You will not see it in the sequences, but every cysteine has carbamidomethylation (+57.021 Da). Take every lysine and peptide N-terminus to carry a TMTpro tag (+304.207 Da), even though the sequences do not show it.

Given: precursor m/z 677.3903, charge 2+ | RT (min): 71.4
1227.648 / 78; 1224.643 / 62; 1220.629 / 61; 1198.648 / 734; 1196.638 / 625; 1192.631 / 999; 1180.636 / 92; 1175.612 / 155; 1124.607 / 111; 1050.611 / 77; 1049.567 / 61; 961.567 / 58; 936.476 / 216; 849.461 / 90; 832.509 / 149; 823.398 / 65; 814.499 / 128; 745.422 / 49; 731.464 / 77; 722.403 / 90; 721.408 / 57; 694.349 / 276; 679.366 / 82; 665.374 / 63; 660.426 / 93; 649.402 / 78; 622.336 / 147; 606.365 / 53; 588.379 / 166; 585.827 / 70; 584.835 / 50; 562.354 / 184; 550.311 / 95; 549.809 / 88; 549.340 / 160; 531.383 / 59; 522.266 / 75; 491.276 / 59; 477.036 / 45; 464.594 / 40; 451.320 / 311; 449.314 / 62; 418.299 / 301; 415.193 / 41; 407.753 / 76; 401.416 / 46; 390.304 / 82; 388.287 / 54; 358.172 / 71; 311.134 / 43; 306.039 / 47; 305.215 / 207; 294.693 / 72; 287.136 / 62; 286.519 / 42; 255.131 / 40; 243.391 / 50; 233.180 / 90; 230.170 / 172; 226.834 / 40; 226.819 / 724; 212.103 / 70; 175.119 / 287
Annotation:
* 175.119 = y1
* 522.266 = y4
* 694.349 = y6
* 823.398 = y7
* 936.476 = y8
* 418.299 = b1
* 531.383 = b2
* 660.426 = b3
* 731.464 = b4
* 832.509 = b5
* 1050.611 = b7
* 287.136 = y2-NH3
* 358.172 = y3-NH3
* 814.499 = b5-H2O
* 961.567 = b6-H2O
* 390.304 = a1
* 305.215 = tag ion
Peptide matches:
#1 LIEATFAER: 0.99
Modified residues: only the fixed ones; Molecular formula: C55[13C]7H101N13[15N]2O18; Mass error: +2.7 ppm; Explained intensity: 26%; Backbone bonds with an ion: 7 of 8; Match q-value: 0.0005; Precursor neutral mass: 1352.766 Da

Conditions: Digestion enzyme: trypsin. Spectra from Orbitrap Fusion Lumos.